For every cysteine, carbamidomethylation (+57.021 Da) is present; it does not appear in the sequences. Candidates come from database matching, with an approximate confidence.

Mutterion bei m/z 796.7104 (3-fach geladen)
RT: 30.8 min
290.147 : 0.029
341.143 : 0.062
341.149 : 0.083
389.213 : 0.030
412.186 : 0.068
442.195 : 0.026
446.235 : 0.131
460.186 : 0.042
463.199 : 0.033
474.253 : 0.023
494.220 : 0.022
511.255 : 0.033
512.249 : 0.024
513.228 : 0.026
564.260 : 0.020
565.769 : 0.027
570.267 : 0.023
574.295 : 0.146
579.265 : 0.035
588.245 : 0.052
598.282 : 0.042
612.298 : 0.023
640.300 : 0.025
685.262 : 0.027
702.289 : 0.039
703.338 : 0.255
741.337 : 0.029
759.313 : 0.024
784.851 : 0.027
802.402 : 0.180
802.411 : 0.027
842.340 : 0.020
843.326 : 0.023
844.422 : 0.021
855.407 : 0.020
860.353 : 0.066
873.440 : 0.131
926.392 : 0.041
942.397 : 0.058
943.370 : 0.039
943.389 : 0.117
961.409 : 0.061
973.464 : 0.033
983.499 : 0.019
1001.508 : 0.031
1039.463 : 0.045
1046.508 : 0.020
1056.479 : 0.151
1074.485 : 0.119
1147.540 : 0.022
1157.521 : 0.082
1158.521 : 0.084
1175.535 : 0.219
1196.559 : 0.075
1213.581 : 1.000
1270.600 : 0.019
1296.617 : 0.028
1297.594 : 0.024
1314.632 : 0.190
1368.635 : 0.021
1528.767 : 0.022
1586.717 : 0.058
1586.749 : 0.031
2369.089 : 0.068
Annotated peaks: y2 (290.15) | y3 (389.21) | y4 (446.24) | y5 (574.30) | y6 (703.34) | y7 (802.40) | y8 (873.44) | y9 (1001.51) | y11 (1213.58) | y12 (1314.63) | y14 (1528.77) | b4 (460.19) | b5 (588.25) | b6 (702.29) | b7 (759.31) | b8 (860.35) | b9 (961.41) | b10 (1074.49) | b11 (1175.54) | b15 (1586.72) | y9-H2O (983.50) | y11-NH3 (1196.56) | y11-H2O++ (598.28) | y12-H2O (1296.62) | y12-NH3 (1297.59) | b6-NH3 (685.26) | b8-H2O (842.34) | b8-NH3 (843.33) | b9-H2O (943.39) | b10-H2O (1056.48) | b11-H2O (1157.52) | b11-NH3 (1158.52) | a11 (1147.54) | internal-PDQ (341.14) | internal-PDQA (412.19) | internal-TPDQ (442.20) | internal-PDQAV (511.26)
Top candidate: AMEQQNGTTLTPDQAVEQGVDR
Certainty: secure
Formula: C96H158N30O39S; Calculated monoisotopic mass: 2387.1023 Da; Share of listed intensity explained: 81%; Bond coverage: 16 of 21; From protein: Parvulin-like PPIase (CCNA_01971, A0A0H3C975); Observed mass: 2387.109 Da; Order taken from the database: A1-Q4, P12-D13, D21-R22

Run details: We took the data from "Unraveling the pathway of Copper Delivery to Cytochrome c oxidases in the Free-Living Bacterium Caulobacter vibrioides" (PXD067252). Species: Caulobacter vibrioides NA1000. The enzyme used for digestion was trypsin. Spectrometer: timsTOF Pro.